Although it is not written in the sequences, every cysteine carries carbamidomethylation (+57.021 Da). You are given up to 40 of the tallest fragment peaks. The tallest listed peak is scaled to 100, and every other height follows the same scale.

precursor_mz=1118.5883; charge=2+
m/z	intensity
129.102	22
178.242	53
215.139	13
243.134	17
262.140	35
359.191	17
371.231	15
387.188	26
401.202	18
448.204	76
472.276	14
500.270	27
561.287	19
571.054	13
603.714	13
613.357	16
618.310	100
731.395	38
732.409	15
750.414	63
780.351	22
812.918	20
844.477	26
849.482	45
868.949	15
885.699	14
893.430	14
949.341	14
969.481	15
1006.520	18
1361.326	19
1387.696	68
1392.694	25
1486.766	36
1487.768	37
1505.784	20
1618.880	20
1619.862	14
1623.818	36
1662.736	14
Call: none found

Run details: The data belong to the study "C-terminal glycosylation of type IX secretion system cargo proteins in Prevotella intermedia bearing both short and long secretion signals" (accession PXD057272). Sampled organism(s): Prevotella intermedia ATCC 25611 = DSM 20706. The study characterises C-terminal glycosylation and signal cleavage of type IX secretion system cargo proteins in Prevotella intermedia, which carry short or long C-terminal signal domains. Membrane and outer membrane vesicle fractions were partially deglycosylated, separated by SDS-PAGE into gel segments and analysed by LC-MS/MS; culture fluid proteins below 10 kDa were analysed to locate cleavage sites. Conditions of this sample: strain: ATCC 25611; medium: brain-heart infusion and tryptic soy broth with hemin, vitamin K and cysteine; time: 24 h growth. The peptides come from proteins digested with trypsin. Instrument | Orbitrap Fusion Lumos.